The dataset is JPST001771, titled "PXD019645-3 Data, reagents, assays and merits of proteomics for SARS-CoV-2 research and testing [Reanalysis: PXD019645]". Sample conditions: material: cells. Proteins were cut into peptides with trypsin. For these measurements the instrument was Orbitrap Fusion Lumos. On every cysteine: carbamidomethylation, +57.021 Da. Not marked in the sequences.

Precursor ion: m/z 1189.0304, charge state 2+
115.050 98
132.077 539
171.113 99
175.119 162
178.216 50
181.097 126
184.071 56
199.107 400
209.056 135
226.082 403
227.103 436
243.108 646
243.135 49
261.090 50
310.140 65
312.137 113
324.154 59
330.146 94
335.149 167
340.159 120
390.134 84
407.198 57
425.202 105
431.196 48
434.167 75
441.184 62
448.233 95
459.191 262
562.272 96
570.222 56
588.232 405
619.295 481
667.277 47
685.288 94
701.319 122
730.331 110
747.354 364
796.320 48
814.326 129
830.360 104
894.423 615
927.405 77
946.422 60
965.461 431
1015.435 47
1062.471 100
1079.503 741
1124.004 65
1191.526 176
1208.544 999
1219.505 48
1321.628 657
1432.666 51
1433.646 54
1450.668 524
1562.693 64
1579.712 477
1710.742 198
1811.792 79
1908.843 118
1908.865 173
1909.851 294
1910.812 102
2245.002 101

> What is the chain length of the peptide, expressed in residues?
Peptide length = 20 residues.

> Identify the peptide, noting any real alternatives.
NQPEPTMEEIENAFQGNLCR
Assignment confidence: near certain
Competing matches: n/a

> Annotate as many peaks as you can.
1208.544 y10+
1079.503 y9+
1321.628 y11+
243.108 b2+
894.423 y7+
1450.668 y12+
619.295 y5+
1579.712 y13+
227.103 int(PE)
965.461 y8+
588.232 int(PTMEE)
226.082 b2-NH3+
199.107 int(PT)
747.354 y6+
459.191 int(EPTM)
1710.742 y14+
1191.526 y10-NH3+
1908.865 y16+
335.149 y2+
175.119 y1+
181.097 int(PT-H2O)
701.319 int(PTMEEI)
340.159 b3+
312.137 int(PTM-H2O)
730.331 y6-NH3+
425.202 int(PEPT)
2245.002 y19-H2O+
1062.471 y9-NH3+
171.113 int(PT-CO)
562.272 y4+
448.233 y3+
685.288 int(PEPTME)
330.146 int(PTM)
390.134 int(MEE)
1811.792 y15+
1562.693 y13-NH3+
946.422 y16-NH3++
324.154 int(PEP)
1433.646 y12-NH3+
1432.666 y12-H2O+
261.090 int(ME)
243.135 int(EI)